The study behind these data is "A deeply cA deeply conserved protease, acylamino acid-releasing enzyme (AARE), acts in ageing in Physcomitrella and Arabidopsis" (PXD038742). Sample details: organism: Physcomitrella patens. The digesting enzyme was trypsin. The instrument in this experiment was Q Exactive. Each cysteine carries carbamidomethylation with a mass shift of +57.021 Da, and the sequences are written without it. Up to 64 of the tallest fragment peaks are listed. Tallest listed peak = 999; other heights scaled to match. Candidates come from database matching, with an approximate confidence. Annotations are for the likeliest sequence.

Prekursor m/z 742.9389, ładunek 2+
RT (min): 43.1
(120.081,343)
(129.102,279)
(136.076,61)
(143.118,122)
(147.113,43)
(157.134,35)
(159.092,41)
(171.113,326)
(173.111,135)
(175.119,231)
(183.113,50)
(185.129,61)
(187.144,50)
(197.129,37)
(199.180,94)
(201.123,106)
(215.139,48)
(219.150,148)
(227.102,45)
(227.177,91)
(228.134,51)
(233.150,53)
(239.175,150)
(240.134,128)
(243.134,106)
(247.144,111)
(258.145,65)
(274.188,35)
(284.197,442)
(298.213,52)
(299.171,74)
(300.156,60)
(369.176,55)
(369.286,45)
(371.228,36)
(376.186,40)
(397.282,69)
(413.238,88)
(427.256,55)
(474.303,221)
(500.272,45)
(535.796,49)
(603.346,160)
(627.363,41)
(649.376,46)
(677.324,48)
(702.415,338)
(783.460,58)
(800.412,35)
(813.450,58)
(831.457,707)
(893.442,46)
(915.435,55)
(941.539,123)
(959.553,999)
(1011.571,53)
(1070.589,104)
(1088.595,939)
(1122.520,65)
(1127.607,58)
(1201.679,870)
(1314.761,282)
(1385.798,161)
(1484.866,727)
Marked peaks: 175.119 -> y1; 274.188 -> y2; 474.303 -> y4; 603.346 -> y5; 702.415 -> y6; 831.457 -> y7; 959.553 -> y8; 1088.595 -> y9; 1201.679 -> y10; 1314.761 -> y11; 1385.798 -> y12; 171.113 -> b2; 284.197 -> b3; 397.282 -> b4; 783.460 -> b7; 1011.571 -> b9; 813.450 -> y7-H2O; 941.539 -> y8-H2O; 1070.589 -> y9-H2O; 535.796 -> y9-H2O²⁺; 649.376 -> y11-NH3²⁺; 143.118 -> a2; 369.286 -> a4; 1484.866 -> precursor; 157.134 -> internal AI-CO; 183.113 -> internal SL-H2O; 185.129 -> internal AI; 199.180 -> internal IL-CO; 201.123 -> internal SL; 215.139 -> internal LE-CO; 227.177 -> internal IL; 240.134 -> internal EK-H2O; 243.134 -> internal LE; 258.145 -> internal EK; 298.213 -> internal AIL; 371.228 -> internal LEK; 427.256 -> internal AILE; 500.272 -> internal LEKE
ID: VAILEKEVESLVR
Probability correct: 0.99
Mods: none | Elemental formula: C66H117N17O21 | Mass error: +1.5 ppm | Matched intensity: 79% | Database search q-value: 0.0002 | Protein: Uncharacterized protein (LOC112288657, A0A2K1JV93) | Residues: 315-327 | Neutral mass: 1483.863 Da | Residues the ladder does not order: S10-L11